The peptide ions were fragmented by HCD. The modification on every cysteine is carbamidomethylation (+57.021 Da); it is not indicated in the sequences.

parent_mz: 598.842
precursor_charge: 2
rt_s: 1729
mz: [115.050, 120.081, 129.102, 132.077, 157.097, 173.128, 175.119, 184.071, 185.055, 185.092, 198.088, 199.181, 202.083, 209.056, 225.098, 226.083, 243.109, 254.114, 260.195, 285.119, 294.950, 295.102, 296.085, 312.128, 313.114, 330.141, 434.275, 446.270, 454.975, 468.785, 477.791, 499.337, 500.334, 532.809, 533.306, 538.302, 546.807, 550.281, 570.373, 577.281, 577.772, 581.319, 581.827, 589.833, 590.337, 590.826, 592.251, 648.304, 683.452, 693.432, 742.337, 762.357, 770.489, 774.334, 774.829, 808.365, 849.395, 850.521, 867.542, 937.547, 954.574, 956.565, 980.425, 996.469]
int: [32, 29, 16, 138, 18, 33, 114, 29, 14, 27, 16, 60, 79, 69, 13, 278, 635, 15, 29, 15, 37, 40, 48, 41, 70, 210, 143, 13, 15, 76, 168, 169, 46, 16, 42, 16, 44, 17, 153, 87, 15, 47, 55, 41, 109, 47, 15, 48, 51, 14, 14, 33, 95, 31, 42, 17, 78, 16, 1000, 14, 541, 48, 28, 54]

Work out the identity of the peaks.
ion	m/z
int. SP-28	157.097
y1	175.119
int. SP	185.092
b2-18	225.098
b2-17	226.083
b2	243.109
b3-18	312.128
b3-17	313.114
b3	330.141
y8^2	434.275
y9-18^2	468.785
y9^2	477.791
y4	499.337
y10-18^2	532.809
y10-17^2	533.306
y5	570.373
precursor-18^2	589.833
y6	683.452
y7	770.489
y8-17	850.521
y8	867.542
y9-17	937.547
y9	954.574

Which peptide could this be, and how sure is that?
NQSPSLAPVKR
Chance of being right: 0.99

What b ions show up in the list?
b2 and b3.

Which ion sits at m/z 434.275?
Identity of m/z 434.275: y8^2 - the last 8 residues (PSLAPVKR), charge 2+.

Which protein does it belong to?
Activity-dependent neuroprotector homeobox protein (ADNP, Q9H2P0), residues 707 to 717.